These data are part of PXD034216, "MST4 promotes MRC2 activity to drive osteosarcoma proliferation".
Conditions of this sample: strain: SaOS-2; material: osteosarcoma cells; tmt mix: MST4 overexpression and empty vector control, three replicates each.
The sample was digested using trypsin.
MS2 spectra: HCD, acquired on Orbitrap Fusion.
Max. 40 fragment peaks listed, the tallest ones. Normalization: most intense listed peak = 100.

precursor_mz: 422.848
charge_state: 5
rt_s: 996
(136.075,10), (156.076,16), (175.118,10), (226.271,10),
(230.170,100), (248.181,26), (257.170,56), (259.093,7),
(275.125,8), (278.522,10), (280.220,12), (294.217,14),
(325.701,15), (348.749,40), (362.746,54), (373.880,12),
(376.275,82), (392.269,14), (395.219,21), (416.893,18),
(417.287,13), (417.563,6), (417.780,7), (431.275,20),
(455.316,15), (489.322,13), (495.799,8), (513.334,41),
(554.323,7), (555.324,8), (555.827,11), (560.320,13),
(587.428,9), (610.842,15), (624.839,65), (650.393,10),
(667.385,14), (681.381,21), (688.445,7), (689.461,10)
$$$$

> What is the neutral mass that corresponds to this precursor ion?
A neutral mass of 2109.204 Da follows from (m/z − 1.00728) × 5.

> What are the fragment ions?
y1 at 376.275, y2 at 513.334, y2^2 at 257.170, y3 at 650.393, y3^2 at 325.701, b1 at 587.428, b1^2 at 294.217, b2^2 at 362.746, b3^2 at 431.275, b4^2 at 495.799, b5^2 at 560.320, b5^3 at 373.880, b6^2 at 624.839, b6^3 at 416.893, b7^2 at 681.381, internal EE at 259.093, internal HH at 275.125, tag ion at 230.170

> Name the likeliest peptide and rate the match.
[+229.1629]-K[+229.1629]HHEEEIVHHK[+229.1629]
ID confidence: 0.99

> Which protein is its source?
ATPase inhibitor, mitochondrial (ATP5IF1, Q9UII2), residues 72 to 82.